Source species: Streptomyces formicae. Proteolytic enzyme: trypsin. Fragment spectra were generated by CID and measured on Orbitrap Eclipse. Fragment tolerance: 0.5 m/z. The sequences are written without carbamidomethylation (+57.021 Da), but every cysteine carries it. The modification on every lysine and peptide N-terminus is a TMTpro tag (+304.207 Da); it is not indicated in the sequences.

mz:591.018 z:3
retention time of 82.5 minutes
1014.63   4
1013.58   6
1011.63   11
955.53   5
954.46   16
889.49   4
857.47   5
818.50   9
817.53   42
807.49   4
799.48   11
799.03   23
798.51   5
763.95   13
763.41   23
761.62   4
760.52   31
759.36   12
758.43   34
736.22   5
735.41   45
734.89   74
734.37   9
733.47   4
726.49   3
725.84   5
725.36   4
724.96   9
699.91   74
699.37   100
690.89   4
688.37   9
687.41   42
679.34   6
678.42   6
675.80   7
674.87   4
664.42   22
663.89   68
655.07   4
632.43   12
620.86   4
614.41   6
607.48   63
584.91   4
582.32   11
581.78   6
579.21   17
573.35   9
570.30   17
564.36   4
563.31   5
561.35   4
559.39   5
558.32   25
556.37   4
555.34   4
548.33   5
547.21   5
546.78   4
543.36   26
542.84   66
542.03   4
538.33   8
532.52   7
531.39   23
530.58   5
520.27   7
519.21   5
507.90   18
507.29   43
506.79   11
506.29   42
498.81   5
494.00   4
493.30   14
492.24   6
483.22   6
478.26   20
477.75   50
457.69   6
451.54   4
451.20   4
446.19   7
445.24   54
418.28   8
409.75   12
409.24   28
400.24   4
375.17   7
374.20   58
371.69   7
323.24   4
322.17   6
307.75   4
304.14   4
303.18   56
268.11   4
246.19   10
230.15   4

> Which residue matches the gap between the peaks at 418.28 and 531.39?
The step is 113.11; leucine or isoleucine (L/I) has residue mass 113.08 and matches it.

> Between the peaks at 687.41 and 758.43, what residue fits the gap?
The interval measures 71.02 and matches alanine (A), residue mass 71.04.

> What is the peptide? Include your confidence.
1. LITQGPVAELAAGAR: confident, 99%

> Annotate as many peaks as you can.
699.37: b11^2 | 734.89: b12^2 | 663.89: b10^2 | 542.84: b8^2 | 607.48: b9^2 | 374.20: y4 | 303.18: y3 | 445.24: y5 | 477.75: y10^2 | 507.29: b7^2 | 506.29: y11^2 | 817.53: b5 | 687.41: y7 | 758.43: y8 | 760.52: b4 | 558.32: y6 | 531.39: b2 | 763.41: b13^2 | 799.03: b14^2 | 570.30: y12^2 | 954.46: y10 | 632.43: b3 | 759.36: y8 isotope | 1011.63: y11 | 246.19: y2 | 688.37: y7 isotope | 818.50: b5 isotope | 418.28: b1 | 375.17: y4 isotope | 446.19: y5 isotope | 532.52: b2 isotope | 1013.58: b7 | 614.41: b3-H2O | 857.47: y9 | 955.53: y10 isotope | 559.39: y6 isotope | 1014.63: b7 isotope | 620.86: y13^2 | 761.62: b4 isotope

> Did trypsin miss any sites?
Zero.

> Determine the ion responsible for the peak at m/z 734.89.
m/z 734.89 is due to b12^2, that is, the first 12 residues (LITQGPVAELAA), charge 2+.